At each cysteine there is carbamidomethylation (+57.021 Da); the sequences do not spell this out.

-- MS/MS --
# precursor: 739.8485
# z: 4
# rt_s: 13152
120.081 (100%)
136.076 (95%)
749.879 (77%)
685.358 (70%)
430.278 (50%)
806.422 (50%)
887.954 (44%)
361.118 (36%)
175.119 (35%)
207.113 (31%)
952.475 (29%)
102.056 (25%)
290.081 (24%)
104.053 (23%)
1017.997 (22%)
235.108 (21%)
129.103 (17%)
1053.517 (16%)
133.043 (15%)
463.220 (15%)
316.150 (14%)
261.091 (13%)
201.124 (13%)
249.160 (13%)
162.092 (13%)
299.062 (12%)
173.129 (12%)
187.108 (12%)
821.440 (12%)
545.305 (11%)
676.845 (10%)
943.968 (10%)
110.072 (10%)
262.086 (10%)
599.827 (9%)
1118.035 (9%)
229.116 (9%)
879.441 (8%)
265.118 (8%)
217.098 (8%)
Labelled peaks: 175.12 (y1) | 430.28 (y4) | 545.31 (y5) | 599.83 (y10 2+) | 685.36 (y12 2+) | 749.88 (y13 2+) | 806.42 (y14 2+) | 887.95 (y15 2+) | 952.48 (y16 2+) | 1018.00 (y17 2+) | 1053.52 (y18 2+) | 1118.04 (y19 2+) | 235.11 (b2) | 463.22 (b4) | 821.44 (y7-NH3) | 676.85 (y12-NH3 2+) | 879.44 (y15-NH3 2+) | 943.97 (y16-NH3 2+) | 217.10 (b2-H2O) | 207.11 (a2) | 173.13 (internal SL-CO) | 201.12 (internal SL) | 261.09 (internal ME) | 262.09 (internal CE-CO) | 290.08 (internal CE) | 316.15 (internal SLD) | 361.12 (internal CEA) | 102.06 (imm(E)) | 104.05 (imm(M)) | 110.07 (imm(H)) | 120.08 (imm(F)) | 133.04 (imm(C(cam))) | 136.08 (imm(Y))
Best candidate: FSLDVCEAMEYLEGNNFVHRDLAAR [99%]
Chemical formula: C128H194N36O41S2 | Matched intensity: 92% | Bond coverage: 14 of 24 | Taxon: Homo sapiens | Order not shown by the fragments: F1-S2, L3-D4, V5-C6, G14-N15, N16-R20, L22-A24

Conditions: The sample derives from Homo sapiens. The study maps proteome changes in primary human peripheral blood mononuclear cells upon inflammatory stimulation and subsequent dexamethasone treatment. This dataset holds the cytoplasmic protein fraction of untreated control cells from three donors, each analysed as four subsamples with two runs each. Recorded for this sample: material: peripheral blood mononuclear cells; treatment: untreated control; extract: cytoplasmic proteins; method: LC-MS/MS, Q Exactive. Digest: trypsin. Fragment ions were generated by HCD.